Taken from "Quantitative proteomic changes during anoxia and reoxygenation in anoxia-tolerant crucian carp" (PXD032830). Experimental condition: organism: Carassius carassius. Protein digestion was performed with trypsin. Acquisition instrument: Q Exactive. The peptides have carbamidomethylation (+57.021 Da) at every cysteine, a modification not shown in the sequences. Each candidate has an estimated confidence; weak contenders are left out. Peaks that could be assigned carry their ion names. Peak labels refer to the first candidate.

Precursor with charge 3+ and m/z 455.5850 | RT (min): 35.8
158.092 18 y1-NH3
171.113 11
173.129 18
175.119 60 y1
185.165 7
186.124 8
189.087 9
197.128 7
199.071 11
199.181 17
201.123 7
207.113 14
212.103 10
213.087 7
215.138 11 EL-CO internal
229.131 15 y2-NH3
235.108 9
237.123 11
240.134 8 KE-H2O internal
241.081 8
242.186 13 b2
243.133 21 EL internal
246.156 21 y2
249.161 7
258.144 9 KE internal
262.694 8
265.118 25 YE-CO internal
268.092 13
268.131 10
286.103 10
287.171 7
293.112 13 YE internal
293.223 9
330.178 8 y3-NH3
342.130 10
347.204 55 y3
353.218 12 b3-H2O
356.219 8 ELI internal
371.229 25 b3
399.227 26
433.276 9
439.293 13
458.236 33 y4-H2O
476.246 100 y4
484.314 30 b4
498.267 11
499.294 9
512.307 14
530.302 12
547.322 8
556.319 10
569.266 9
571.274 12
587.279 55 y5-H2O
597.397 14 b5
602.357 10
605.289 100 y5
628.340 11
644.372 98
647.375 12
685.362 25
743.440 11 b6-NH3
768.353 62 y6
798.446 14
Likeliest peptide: LKELIYEETAR, probability 99%
Chemical formula: C61H101N15O20
Share of listed intensity explained: 58%
Bond coverage: 9 of 10
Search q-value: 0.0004